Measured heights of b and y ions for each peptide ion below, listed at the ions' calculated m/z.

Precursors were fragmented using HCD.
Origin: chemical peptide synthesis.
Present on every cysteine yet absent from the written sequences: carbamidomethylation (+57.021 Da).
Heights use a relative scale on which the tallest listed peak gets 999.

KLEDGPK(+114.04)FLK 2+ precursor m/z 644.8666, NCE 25
147.1128[360] "y1"
242.1863[256] "b2"
260.1969[244] "y2"
371.2289[139] "b3"
407.2653[163] "y3"
486.2558[802] "b4"
515.2719[81] "b8(2+)"
543.2773[58] "b5"
571.8138[116] "b9(2+)"
580.8192[93] "y9(2+)"
746.4559[151] "y5"
803.4774[999] "y6"
882.4680[221] "b7"
918.5043[372] "y7"
1029.5364[232] "b8"
1047.5469[964] "y8"
1142.6205[418] "b9"
1160.6310[697] "y9"

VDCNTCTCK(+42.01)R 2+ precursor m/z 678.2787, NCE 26
175.1190[230] "y1"
215.1026[200] "b2"
345.2245[80] "y2"
375.1333[340] "b3"
489.1762[70] "b4"
505.2551[310] "y3"
571.2310[899] "y8(2+)"
590.2239[180] "b5"
606.3028[549] "y4"
628.7444[240] "y9(2+)"
766.3334[999] "y5"
867.3812[719] "y6"
981.4241[619] "y7"
1141.4547[270] "y8"
1256.4817[100] "y9"

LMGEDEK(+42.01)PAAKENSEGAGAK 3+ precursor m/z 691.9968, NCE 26
245.1318[90] "b2"
302.1533[20] "b3"
615.3097[90] "y13(2+)"
700.3624[50] "y14(2+)"
764.8837[60] "y15(2+)"
822.3972[150] "y16(2+)"
862.3901[10] "y9"
886.9185[60] "y17(2+)"
915.4292[999] "y18(2+)"
980.9495[140] "y19(2+)"
990.4850[10] "y10"
1229.6121[50] "y13"

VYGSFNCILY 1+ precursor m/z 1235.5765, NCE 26
263.1390[20] "b2"
295.1652[20] "y2"
320.1605[20] "b3"
407.1925[40] "b4"
554.2609[70] "b5"
568.2800[80] "y4"
668.3038[360] "b6"
682.3229[110] "y5"
828.3345[480] "b7"
829.3913[50] "y6"
916.4233[20] "y7"
941.4186[999] "b8"
973.4448[140] "y8"
1054.5027[769] "b9"
1136.5081[60] "y9"

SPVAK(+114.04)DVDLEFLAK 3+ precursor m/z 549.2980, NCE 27
147.1128[170] "y1"
185.0921[410] "b2"
218.1499[260] "y2"
284.1605[230] "b3"
331.2340[120] "y3"
355.1976[160] "b4"
356.6848[80] "b6(2+)"
360.7182[110] "y6(2+)"
406.2191[140] "b7(2+)"
463.7325[100] "b8(2+)"
478.3024[450] "y4"
597.3355[110] "b5"
607.3450[739] "y5"
646.3483[410] "y10(2+)"
681.8668[569] "y11(2+)"
712.3624[220] "b6"
720.4291[679] "y6"
731.4010[470] "y12(2+)"
811.4308[90] "b7"
835.4560[999] "y7"
926.4578[120] "b8"
934.5244[180] "y8"
1049.5514[300] "y9"

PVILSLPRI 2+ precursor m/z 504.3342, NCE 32
197.1284[649] "b2"
310.2125[230] "b3"
385.2558[90] "y3"
423.2966[30] "b4"
498.3398[70] "y4"
585.3719[509] "y5"
698.4559[649] "y6"
811.5400[999] "y7"
910.6084[190] "y8"

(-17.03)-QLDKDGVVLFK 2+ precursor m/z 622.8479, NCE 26
147.1128[649] "y1"
225.1234[30] "b2"
294.1812[999] "y2"
340.1503[20] "b3"
407.2653[470] "y3"
419.7189[30] "b8(2+)"
453.2764[460] "y8(2+)"
468.2453[80] "b4"
476.2609[40] "b9(2+)"
506.3337[270] "y4"
510.7899[260] "y9(2+)"
583.2722[500] "b5"
605.4021[30] "y5"
640.2937[50] "b6"
662.4236[470] "y6"
739.3621[230] "b7"
777.4505[549] "y7"
838.4305[400] "b8"
905.5455[40] "y8"
951.5146[440] "b9"
1020.5724[30] "y9"
1098.5830[200] "b10"